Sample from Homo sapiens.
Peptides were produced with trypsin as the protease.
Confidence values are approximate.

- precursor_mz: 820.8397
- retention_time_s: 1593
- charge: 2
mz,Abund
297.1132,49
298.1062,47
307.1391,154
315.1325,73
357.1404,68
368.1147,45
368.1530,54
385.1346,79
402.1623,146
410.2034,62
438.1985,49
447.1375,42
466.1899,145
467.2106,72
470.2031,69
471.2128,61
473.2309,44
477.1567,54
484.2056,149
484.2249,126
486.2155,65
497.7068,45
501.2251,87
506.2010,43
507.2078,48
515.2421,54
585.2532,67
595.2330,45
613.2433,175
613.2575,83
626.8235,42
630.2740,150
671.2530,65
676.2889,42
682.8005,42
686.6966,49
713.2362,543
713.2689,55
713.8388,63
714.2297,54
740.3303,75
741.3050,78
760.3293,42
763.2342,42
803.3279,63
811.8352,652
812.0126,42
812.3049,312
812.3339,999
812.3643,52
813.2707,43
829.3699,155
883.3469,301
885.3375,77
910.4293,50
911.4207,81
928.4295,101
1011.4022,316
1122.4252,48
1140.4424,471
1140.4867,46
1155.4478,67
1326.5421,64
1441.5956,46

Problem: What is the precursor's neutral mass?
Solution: 1639.665 Da, i.e. (m/z − 1.00728) × 2.

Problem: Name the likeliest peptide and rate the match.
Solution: QADSVEQAVY[Phospho]YC[Carbamidomethyl]K 85%; QADSVEQAVYY[Phospho]C[Carbamidomethyl]K 10%

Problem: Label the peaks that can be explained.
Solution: {"298.11": "b3-NH3", "307.14": "y2", "315.13": "b3", "385.13": "b4-NH3", "402.16": "b4", "470.20": "y3", "484.21": "b5-NH3", "501.23": "b5", "506.20": "y7++", "613.24": "b6-NH3", "630.27": "b6", "713.24": "y4", "740.33": "b7-H2O", "741.31": "b7-NH3", "811.84": "p-H2O++", "812.30": "y5", "812.33": "p-NH3++", "829.37": "b8", "883.35": "y6", "910.43": "b9-H2O", "911.42": "b9-NH3", "928.43": "b9", "1011.40": "y7", "1122.43": "y8-H2O", "1140.44": "y8", "1326.54": "y10", "1441.60": "y11"}

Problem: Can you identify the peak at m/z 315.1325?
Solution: m/z 315.1325 is identified as b3, representing the first 3 residues (QAD), charge 1+.